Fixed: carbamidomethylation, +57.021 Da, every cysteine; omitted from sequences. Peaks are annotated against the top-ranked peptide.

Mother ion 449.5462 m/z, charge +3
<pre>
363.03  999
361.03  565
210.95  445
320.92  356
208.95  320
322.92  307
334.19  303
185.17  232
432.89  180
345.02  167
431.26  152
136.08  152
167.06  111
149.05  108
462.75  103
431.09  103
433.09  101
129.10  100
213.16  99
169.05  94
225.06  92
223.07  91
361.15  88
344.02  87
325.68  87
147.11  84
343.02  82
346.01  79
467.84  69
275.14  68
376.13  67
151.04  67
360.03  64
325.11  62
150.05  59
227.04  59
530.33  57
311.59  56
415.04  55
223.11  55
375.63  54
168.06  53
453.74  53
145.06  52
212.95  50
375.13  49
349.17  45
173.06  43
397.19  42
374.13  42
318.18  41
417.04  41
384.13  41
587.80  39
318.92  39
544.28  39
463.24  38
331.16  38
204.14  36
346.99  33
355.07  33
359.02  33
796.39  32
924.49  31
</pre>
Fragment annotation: y1-H2O at 129.10, imm Y at 136.08, a2 at 145.06, y1 at 147.11, b2 at 173.06, y8-H2O++ at 453.74, y8++ at 462.75, y9++ at 544.28, y10++ at 587.80, y8 at 924.49
Possible sequences:
1. DGSYGSGRPWHK (90%)
Modifications: none | Error: +0.3 ppm | Explained intensity: 9% | Bond coverage: 4 of 11 | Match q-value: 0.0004 | Observed mass: 1345.617 Da | Order not fixed by the main ion series: D1-G2, G5-H11

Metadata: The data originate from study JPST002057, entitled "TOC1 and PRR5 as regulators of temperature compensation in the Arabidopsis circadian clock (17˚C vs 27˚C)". The sample was obtained from Arabidopsis thaliana. Proteins were subjected to digestion with trypsin. Spectra were recorded on Orbitrap Exploris 480 using HCD fragmentation.